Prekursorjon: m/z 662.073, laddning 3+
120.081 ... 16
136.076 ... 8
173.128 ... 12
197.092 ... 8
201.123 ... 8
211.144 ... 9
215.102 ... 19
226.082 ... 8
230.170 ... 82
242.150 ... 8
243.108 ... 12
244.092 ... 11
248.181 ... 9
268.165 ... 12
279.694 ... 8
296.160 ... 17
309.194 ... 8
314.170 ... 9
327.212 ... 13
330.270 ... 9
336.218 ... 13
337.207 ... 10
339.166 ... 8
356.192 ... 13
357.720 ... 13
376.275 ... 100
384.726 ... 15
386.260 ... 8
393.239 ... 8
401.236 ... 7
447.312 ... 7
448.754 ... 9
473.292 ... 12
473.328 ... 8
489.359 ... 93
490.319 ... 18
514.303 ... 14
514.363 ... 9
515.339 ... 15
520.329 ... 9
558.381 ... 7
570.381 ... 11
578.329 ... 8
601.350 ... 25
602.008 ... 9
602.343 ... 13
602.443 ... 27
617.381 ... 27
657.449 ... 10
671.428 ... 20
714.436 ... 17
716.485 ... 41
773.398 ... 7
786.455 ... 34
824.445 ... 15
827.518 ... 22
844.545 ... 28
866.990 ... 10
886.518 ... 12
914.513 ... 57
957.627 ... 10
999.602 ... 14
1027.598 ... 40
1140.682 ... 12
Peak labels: 376.275 [y1 +K[TMT6plex]]; 489.359 [y2 +L]; 602.443 [y3 +L]; 716.485 [y4 +N]; 844.545 [y5 +Q]; 957.627 [y6 +I]; 215.102 [b2 +[Acetyl]-AT]; 314.170 [b3 +V]; 671.428 [b4 +K[TMT6plex]]; 336.218 [b4++]; 786.455 [b5 +D]; 914.513 [b6 +Q]; 1027.598 [b7 +L]; 514.303 [b7++]; 1140.682 [b8 +I]; 827.518 [y5-NH3]; 197.092 [b2-H2O]; 296.160 [b3-H2O]; 327.212 [b4-H2O++]; 384.726 [b5-H2O++]; 448.754 [b6-H2O++]; 886.518 [a6]; 999.602 [a7]; 173.128 [int(TV-CO)]; 201.123 [int(TV)]; 242.150 [int(QL)]; 243.108 [int(QN)]; 244.092 [int(DQ)]; 356.192 [int(IQN)]; 473.292 [int(K[TMT6plex]D)]; 558.381 [int(TVK[TMT6plex])]; 601.350 [int(K[TMT6plex]DQ)]; 714.436 [int(K[TMT6plex]DQL)]; 230.170 [cleaved tag]
Shortlist: {"[Acetyl]-ATVK[TMT6plex]DQLIQNLLK[TMT6plex]": "99%"}
Elemental formula: C84[13C]8H160N20[15N]2O25
Share of listed intensity explained: 73%
Bonds covered: 11 of 12
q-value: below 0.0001
Taxon: Equus caballus

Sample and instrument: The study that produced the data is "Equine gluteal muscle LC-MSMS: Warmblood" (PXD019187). The analysed material came from Equus caballus. The protease here was trypsin. Measured on Q Exactive HF.